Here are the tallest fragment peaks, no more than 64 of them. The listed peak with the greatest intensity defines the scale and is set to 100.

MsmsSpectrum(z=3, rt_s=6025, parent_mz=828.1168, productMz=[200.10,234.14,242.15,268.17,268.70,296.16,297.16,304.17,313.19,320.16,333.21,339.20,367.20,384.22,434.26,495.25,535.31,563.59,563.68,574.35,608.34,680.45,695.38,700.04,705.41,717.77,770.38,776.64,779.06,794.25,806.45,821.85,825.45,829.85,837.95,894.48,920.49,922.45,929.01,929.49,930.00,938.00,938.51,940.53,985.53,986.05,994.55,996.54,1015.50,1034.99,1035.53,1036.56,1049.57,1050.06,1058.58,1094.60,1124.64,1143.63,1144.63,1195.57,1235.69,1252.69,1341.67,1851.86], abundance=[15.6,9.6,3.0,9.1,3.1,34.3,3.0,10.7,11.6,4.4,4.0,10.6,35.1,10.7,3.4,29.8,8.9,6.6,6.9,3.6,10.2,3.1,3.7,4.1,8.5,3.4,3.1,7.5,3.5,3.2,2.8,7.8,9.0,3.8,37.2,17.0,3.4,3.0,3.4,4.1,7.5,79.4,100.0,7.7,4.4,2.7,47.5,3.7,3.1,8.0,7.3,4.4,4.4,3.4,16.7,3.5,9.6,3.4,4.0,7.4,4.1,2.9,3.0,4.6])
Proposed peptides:
1. [-17.0265]-QALAQISLPRIIC[+57.0215]DNTGITTVSK | 99%
Molecular formula: C107H184N30O35S
Calculated monoisotopic mass: 2481.3261 Da
Precursor error: +1.0 ppm
Bond coverage: 15 of 22
Protein match: Myeloperoxidase (MPO, P05164)
Residues whose order the peaks leave open: Q1-L3, P9-I12, G17-I18, S22-K23
Assignments: 200.10: int AQ | 234.14: y2 | 242.15: int QI | 268.17: a3 | 296.16: b3 | 313.19: int LAQ | 333.21: y3 | 339.20: a4 | 367.20: b4 | 384.22: int ALAQ | 434.26: y4 | 495.25: b5 | 535.31: y5 | 608.34: b6 | 695.38: b7 | 705.41: y7 | 806.45: y8 | 837.95: y15^2+ | 894.48: y16^2+ | 920.49: y9 | 929.01: y17-H2O^2+ | 929.49: y17-NH3^2+ | 930.00: y17-NH3^2+ M+1 | 938.00: y17^2+ | 938.51: y17^2+ M+1 | 985.53: y18-H2O^2+ | 994.55: y18^2+ | 1035.53: y10 | 1049.57: y19-H2O^2+ | 1050.06: y19-NH3^2+ | 1058.58: y19^2+ | 1195.57: y11

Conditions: The sample originates from Homo sapiens. Conditions of this sample: strain: NB4; material: cells; medium: RPMI-1640; method: label-free nanoLC-MS/MS, Q Exactive, Top10 HCD. Digestion: trypsin. Ion dissociation was performed by HCD.